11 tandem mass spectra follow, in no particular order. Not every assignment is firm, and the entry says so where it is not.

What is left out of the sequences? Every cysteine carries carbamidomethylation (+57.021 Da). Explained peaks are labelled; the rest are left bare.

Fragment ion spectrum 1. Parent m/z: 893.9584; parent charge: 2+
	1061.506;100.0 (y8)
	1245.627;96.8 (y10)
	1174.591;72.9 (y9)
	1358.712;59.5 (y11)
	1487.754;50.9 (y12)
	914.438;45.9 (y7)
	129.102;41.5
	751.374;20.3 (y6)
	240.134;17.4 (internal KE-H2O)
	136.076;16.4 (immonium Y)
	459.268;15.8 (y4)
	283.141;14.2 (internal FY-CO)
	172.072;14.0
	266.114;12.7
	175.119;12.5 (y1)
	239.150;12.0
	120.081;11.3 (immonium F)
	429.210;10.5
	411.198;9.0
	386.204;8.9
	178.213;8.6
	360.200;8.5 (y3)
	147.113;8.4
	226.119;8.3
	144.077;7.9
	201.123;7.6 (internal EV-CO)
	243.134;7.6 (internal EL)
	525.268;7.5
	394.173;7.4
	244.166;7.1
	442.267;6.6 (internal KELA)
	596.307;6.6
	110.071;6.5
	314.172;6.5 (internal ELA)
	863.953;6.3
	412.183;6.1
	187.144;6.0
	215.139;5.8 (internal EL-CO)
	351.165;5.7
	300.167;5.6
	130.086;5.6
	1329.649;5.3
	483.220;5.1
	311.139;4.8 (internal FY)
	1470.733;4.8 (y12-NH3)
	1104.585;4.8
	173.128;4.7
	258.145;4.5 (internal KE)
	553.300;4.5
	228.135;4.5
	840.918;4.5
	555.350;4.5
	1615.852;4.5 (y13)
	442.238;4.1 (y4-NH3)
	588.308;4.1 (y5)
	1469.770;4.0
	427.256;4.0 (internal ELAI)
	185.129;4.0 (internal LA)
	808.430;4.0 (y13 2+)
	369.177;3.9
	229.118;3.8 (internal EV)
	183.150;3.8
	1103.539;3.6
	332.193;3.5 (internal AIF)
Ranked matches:
  (+42.01)-Q(+0.98)KELAIFYYEVGQR: 90%
PTMs: acetylation on the N-terminus and deamidation on Q1

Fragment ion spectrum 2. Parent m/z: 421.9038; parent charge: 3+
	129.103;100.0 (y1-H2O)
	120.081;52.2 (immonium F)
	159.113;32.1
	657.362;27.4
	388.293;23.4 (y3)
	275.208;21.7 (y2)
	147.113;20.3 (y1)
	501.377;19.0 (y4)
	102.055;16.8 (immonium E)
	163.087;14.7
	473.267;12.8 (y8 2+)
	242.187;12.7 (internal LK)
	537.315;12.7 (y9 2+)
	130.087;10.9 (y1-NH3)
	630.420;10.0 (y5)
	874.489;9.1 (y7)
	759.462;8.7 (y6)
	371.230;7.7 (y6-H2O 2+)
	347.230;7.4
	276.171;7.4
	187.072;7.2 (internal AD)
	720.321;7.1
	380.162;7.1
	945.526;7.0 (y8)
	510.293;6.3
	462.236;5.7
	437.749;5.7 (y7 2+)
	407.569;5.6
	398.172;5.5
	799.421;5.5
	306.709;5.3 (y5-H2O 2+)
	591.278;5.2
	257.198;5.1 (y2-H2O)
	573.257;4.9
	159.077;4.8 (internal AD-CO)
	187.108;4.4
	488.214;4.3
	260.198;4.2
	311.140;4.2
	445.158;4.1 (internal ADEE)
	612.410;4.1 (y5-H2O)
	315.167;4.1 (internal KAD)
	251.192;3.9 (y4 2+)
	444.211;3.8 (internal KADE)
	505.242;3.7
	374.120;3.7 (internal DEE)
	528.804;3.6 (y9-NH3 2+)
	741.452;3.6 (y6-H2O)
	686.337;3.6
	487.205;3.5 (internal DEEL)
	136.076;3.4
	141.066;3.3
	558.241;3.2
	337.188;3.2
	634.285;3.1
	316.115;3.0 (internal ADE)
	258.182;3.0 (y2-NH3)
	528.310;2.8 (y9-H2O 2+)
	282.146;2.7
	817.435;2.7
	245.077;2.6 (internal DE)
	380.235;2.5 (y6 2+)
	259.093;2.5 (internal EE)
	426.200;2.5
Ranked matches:
  (+42.01)-FKADEELLKK isolated at M+1: 90%
PTMs: acetylation on the N-terminus

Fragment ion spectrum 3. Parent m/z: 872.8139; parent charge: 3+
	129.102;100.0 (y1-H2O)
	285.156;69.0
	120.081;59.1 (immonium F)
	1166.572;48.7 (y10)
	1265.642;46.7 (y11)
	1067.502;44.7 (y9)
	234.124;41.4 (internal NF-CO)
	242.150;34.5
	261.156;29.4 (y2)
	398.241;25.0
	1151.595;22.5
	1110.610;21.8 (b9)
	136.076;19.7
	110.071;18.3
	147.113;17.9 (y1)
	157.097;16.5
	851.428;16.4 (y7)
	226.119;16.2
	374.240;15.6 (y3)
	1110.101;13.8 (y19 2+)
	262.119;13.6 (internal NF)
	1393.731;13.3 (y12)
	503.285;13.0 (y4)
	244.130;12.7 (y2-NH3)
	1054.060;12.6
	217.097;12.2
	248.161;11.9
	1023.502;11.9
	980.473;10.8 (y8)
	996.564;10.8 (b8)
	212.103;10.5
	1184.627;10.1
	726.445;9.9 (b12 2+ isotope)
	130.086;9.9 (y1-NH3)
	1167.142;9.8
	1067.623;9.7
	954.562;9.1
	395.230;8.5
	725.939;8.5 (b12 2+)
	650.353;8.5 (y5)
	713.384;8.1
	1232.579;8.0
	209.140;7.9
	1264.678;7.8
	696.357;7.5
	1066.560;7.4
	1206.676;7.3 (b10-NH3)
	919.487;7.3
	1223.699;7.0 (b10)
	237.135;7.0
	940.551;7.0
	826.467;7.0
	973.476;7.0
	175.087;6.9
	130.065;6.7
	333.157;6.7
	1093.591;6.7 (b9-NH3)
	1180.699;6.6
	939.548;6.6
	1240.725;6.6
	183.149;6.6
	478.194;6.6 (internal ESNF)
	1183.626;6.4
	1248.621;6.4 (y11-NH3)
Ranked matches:
  (+42.01)-LQ(+0.98)ILDKLENLKVVSESNFEINK: 98%
PTMs: acetylation on the N-terminus and deamidation on Q2

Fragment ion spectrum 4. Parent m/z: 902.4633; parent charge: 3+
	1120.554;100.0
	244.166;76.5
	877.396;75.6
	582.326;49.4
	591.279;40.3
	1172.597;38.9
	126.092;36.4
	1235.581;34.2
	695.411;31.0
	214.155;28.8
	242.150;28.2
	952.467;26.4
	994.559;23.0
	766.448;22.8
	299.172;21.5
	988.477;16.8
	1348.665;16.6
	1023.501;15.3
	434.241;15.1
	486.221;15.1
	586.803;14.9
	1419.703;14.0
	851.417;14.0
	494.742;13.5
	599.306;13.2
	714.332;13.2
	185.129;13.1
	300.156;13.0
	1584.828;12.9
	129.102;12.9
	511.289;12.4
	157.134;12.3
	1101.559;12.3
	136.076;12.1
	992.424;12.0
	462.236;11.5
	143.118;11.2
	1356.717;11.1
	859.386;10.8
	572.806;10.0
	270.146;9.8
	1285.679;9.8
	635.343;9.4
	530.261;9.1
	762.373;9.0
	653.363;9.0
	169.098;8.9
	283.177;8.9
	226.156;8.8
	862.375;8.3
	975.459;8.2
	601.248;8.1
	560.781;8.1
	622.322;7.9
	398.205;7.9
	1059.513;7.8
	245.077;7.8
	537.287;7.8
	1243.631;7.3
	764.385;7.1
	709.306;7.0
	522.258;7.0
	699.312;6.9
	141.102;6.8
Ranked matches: none found

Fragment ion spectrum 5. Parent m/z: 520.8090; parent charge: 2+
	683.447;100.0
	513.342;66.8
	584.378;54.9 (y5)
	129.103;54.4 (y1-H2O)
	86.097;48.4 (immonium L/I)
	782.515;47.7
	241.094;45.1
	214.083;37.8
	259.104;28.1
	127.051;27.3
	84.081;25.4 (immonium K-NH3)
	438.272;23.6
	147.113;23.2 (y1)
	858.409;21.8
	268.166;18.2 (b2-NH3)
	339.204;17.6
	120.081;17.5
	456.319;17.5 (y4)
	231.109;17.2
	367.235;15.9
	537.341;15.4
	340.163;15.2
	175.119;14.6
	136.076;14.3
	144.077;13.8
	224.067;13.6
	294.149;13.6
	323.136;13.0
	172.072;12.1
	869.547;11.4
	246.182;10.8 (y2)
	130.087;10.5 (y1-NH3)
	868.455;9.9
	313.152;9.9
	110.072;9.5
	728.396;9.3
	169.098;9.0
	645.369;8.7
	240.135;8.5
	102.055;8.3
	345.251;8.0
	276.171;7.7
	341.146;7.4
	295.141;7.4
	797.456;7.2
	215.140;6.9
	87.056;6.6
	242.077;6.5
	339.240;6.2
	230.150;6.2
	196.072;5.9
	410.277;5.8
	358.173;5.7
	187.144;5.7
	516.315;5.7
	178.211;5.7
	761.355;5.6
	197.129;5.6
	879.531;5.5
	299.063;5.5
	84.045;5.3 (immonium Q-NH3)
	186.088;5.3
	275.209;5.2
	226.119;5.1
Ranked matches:
  KRN(+0.98)GQLPVK: 85%
PTMs: deamidation on N3

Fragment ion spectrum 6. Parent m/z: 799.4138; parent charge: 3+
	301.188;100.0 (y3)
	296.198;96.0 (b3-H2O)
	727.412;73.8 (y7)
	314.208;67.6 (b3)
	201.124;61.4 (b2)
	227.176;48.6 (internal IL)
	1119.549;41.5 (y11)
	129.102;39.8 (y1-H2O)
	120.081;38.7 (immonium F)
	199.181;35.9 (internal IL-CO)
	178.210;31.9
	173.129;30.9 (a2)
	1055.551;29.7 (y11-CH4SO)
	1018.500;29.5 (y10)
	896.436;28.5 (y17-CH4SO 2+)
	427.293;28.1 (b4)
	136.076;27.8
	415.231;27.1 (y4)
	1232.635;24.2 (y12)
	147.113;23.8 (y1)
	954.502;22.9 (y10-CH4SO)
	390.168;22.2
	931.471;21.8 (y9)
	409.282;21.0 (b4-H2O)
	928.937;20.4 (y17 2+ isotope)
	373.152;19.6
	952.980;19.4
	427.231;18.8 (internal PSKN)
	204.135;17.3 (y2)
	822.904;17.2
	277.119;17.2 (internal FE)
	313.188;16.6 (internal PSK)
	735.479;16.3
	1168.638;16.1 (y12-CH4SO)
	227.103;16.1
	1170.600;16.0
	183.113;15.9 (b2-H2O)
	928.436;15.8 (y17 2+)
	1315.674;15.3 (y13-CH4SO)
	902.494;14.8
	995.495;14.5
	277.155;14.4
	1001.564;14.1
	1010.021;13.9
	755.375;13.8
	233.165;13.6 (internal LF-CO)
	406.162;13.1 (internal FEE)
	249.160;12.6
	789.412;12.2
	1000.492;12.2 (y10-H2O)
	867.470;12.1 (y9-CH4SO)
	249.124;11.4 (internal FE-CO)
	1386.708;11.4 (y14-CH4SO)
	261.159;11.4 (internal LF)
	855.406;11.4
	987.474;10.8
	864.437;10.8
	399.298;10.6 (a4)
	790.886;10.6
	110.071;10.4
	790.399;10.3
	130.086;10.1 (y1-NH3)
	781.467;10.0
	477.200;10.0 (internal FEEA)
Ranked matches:
  ISILLFEEAM(+15.99)LTSGM(+15.99)PSKNPGK isolated at M+1: 99%
PTMs: oxidation on M10 and oxidation on M15

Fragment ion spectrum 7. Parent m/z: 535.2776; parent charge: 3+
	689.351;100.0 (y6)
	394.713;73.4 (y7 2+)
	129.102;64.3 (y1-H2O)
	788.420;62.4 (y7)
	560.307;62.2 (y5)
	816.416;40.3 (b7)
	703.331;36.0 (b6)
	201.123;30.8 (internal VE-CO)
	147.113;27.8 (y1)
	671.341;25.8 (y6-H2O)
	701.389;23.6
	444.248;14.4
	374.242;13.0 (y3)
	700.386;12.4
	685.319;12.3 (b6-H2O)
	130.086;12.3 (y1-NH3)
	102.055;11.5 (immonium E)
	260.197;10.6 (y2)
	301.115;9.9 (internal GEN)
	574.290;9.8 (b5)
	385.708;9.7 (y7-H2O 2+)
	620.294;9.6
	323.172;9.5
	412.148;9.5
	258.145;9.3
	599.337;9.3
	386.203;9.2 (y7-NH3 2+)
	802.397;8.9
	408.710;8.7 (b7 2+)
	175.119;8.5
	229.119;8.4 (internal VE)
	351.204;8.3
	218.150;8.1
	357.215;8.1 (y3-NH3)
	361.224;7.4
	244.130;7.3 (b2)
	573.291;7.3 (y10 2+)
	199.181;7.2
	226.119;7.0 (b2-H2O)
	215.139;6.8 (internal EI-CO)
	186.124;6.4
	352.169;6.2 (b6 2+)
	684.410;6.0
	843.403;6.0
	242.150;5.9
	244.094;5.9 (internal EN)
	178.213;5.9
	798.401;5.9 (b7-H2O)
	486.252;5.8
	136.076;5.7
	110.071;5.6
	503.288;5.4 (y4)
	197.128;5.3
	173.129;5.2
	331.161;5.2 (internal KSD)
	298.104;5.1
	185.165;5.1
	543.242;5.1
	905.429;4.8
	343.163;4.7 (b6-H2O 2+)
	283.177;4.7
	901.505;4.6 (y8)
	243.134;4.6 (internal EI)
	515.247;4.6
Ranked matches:
  N(+0.98)KKSDEIVEGENLK: 99%
PTMs: deamidation on N1

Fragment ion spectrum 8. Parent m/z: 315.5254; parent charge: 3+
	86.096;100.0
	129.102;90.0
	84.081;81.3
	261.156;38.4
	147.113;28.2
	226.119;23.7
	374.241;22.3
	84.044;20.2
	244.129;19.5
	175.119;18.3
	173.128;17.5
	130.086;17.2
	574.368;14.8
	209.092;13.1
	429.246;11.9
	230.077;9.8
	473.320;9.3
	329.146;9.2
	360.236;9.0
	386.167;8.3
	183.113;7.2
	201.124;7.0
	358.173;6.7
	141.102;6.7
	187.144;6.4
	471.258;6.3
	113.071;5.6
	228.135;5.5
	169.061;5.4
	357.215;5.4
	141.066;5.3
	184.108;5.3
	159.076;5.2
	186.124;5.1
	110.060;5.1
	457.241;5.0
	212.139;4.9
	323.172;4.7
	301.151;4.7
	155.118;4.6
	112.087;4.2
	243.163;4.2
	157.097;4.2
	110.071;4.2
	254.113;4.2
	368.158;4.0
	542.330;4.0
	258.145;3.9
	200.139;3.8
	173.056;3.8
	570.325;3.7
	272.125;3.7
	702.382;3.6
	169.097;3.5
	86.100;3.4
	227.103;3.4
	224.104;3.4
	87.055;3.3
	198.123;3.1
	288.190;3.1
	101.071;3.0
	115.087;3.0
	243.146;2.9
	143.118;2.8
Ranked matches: none found

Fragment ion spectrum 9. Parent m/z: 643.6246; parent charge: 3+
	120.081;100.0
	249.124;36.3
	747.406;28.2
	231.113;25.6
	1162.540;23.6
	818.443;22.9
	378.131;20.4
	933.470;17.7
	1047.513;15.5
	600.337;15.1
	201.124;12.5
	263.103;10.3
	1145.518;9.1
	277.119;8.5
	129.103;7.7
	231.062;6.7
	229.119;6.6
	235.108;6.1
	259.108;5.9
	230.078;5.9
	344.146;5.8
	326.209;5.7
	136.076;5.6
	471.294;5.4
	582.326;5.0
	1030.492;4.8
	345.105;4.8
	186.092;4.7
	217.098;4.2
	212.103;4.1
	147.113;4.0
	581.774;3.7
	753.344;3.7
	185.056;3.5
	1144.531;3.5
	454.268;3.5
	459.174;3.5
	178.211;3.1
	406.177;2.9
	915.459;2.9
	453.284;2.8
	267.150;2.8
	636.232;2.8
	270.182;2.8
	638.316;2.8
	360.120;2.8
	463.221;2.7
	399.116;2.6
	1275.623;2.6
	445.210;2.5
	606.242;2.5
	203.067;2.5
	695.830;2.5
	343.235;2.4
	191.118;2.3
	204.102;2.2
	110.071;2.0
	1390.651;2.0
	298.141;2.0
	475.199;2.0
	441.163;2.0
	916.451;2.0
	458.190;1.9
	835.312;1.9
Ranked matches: no reliable match

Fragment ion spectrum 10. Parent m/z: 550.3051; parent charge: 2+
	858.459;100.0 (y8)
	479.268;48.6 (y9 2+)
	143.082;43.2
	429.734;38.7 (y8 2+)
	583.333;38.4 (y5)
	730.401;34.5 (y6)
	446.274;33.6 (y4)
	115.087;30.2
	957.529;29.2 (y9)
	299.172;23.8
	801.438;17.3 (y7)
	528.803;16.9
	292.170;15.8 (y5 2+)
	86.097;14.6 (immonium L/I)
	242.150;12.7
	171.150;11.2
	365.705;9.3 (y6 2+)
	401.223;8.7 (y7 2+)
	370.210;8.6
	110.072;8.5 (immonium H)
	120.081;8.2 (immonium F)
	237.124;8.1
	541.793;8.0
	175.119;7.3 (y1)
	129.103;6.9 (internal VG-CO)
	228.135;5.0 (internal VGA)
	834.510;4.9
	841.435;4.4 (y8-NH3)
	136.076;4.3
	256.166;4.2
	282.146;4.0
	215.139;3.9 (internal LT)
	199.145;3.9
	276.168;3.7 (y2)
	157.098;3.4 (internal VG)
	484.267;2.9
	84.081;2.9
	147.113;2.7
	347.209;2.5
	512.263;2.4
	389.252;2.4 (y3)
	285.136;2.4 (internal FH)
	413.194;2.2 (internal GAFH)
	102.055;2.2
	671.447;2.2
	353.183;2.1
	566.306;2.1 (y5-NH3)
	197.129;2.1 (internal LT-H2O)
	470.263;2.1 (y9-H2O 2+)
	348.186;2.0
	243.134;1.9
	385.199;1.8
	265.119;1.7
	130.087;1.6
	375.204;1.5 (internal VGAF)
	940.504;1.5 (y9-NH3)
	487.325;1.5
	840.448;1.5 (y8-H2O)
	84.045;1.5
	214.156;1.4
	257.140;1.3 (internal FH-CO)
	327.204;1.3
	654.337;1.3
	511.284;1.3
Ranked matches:
  (+42.01)-VVGAFHGLTR isolated at M+1: 90%
PTMs: acetylation on the N-terminus

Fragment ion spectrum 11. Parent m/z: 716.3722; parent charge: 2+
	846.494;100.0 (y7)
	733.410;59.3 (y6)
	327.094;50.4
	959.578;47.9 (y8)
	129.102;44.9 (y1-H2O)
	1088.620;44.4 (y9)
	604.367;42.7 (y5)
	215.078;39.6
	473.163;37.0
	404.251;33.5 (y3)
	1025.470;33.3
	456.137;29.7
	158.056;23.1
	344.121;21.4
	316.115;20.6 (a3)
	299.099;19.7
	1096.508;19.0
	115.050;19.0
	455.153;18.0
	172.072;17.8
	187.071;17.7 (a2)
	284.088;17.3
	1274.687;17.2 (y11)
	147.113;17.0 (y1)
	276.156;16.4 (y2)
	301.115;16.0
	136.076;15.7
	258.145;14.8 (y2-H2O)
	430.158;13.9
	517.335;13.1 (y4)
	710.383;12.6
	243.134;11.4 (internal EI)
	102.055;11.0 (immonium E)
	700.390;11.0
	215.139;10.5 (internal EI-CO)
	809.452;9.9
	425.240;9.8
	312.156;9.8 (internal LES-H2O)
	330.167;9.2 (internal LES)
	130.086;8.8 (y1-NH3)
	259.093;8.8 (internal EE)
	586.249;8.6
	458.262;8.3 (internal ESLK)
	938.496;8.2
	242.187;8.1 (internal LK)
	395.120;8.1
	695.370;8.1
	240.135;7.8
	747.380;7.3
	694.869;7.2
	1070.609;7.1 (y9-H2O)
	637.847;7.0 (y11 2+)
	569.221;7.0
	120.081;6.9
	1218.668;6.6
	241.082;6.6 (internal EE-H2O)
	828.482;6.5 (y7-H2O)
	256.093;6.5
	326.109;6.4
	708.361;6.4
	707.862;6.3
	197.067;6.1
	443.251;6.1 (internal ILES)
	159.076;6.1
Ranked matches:
  (+42.01)-N(+0.98)GEEILESLKEK: 90%
PTMs: acetylation on the N-terminus and deamidation on N1

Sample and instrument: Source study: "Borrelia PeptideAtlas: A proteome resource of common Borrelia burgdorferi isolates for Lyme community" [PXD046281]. In terms of species, the sample is from Borreliella burgdorferi.